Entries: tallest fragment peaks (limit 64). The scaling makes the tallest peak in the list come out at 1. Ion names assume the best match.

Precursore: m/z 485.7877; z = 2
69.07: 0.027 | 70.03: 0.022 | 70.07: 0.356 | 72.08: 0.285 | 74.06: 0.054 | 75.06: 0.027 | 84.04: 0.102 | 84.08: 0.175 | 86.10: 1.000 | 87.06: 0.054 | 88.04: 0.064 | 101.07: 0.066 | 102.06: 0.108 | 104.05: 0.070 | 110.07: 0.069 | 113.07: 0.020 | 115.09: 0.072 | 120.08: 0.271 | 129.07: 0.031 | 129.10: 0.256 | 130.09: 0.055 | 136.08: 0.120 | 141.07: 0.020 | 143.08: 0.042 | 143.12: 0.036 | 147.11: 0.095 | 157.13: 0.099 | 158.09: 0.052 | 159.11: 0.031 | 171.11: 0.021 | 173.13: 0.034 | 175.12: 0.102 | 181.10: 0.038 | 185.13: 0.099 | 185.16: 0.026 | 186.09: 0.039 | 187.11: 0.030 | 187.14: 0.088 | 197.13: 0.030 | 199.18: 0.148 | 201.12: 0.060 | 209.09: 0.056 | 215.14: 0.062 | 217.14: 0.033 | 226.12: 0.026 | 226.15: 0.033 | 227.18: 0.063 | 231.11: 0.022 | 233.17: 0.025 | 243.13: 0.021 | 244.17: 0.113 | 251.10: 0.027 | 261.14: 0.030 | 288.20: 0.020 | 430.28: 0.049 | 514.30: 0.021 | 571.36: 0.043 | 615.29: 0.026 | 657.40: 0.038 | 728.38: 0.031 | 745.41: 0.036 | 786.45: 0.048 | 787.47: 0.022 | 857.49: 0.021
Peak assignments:
84.04	immonium E-H2O
86.10	immonium L/I
87.06	immonium N
102.06	immonium E
157.13	a2
158.09	y1-NH3
175.12	y1
185.13	b2
288.20	y2
430.28	y4
657.40	y6
786.45	y7
857.49	y8
What it could be:
1. LAENIAALR, 0.99
PTMs: none | Molecular formula: C42H75N13O13 | Calculated mass: 969.5607 Da | Precursor error: +0.1 ppm | Matched intensity: 34% | Backbone bonds with an ion: 6 of 8 | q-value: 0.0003 | Protein match: Ankyrin repeat protein 1 (GL50803_0040014, A0A644F5X5) | Protein positions: 1026-1034 | Neutral mass: 969.561 Da

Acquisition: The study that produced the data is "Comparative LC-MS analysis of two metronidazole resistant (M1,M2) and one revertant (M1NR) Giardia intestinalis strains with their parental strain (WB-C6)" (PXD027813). Material from Giardia lamblia ATCC 50803 was analysed. Sample details: material: trophozoite cells; medium: TYI-S-33; strain: WB-C6; genotype: parental, metronidazole sensitive. Peptides were produced with trypsin as the protease. Instrument: Q Exactive Plus (fragmentation by HCD).